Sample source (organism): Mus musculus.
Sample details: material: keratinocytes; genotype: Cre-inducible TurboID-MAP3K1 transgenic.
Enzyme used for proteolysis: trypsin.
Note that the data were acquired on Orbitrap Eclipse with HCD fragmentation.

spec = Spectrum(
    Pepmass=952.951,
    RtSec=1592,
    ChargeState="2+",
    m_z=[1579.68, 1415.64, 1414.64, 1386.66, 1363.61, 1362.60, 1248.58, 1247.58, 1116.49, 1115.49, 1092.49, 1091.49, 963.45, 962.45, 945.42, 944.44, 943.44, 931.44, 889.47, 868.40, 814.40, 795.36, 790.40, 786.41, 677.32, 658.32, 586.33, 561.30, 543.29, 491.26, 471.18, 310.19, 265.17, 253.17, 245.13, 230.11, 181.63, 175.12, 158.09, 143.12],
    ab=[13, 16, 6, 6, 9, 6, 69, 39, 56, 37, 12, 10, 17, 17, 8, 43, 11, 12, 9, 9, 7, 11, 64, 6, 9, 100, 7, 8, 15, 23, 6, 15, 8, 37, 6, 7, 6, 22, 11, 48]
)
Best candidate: (cam)-LRSEDGVEGDLGETQSR (55%) or LRSE(cam)DGVEGDLGETQSR (15%)
Same sequence; the site is what is uncertain.
Fragment assignments, assuming the first: 175.12 = y_1, 491.26 = y_4, 677.32 = y_6, 790.40 = y_7, 962.45 = y_9, 1091.49 = y_10, 1247.58 = y_12, 1362.60 = y_13, 543.29 = b_4, 658.32 = b_5, 814.40 = b_7, 943.44 = b_8, 1115.49 = b_10, 1414.64 = b_13, 158.09 = y_1-NH3, 245.13 = y_2-NH3, 945.42 = y_9-NH3, 310.19 = b_2-NH3, 143.12 = a_1, 786.41 = a_7, 944.44 = p-NH3^2, 230.11 = int(TQ), 963.45 = y_9 isotope, 1092.49 = y_10 isotope, 1363.61 = y_13 isotope